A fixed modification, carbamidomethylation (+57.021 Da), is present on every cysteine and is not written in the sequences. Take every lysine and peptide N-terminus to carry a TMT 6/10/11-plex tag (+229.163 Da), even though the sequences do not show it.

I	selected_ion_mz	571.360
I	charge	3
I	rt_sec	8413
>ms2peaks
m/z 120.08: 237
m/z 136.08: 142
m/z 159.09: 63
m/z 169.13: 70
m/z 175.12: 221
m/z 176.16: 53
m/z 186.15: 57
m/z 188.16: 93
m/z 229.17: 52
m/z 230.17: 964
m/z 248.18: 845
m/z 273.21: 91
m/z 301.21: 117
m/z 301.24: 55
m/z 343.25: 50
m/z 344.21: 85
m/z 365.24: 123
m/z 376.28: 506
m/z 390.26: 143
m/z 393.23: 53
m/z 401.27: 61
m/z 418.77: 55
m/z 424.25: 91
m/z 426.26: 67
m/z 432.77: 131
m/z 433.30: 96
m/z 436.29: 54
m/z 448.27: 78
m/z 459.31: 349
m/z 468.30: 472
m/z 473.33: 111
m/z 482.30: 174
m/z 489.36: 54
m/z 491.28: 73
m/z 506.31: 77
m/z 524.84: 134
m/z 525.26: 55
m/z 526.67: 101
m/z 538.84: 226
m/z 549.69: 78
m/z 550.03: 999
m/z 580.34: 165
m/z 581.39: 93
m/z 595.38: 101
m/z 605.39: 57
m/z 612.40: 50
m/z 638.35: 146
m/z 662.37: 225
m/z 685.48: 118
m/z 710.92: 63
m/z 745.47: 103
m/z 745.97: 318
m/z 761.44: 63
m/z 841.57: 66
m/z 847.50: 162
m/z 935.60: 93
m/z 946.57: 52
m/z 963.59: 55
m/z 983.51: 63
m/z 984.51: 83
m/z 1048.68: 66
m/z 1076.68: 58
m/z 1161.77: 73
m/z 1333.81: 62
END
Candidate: GRPGPIGVLLM(ox)K
Confidence: 0.90
Mods: oxidation on M11; Protein match: Tight junction protein 2 (TJP2, Q9UDY2); Protein positions: 301-312; Species: Homo sapiens; Residues the ladder does not order: G1-G7
Interpreted peaks: tag ion at 230.17, y1 at 376.28, b7-NH3^2 at 424.25, b2-NH3 at 426.26, b7^2 at 432.77, y2-CH4SO at 459.31, b8^2 at 482.30, b9^2 at 538.84, parent-CH4SO^3 at 550.03, b4-NH3 at 580.34, b10^2 at 595.38, y4-CH4SO at 685.48, y6-CH4SO at 841.57, b7-NH3 at 847.50, a8 at 935.60, b8-NH3 at 946.57, b8 at 963.59, a9 at 1048.68, b9 at 1076.68

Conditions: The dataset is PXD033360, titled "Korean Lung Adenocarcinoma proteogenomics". Source organism: Homo sapiens. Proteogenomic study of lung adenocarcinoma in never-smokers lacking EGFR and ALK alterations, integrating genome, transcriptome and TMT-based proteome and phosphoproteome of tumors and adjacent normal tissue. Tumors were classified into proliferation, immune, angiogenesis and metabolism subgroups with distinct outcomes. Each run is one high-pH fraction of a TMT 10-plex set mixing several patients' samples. Experimental condition: material: lung tissue; clinical group: never-smoker lung adenocarcinoma without EGFR or ALK alteration; extract: tryptic peptides, high-pH reversed-phase fraction, global proteome; fraction: 1. For digestion, trypsin was used. Recorded with HCD fragmentation (instrument: Q Exactive).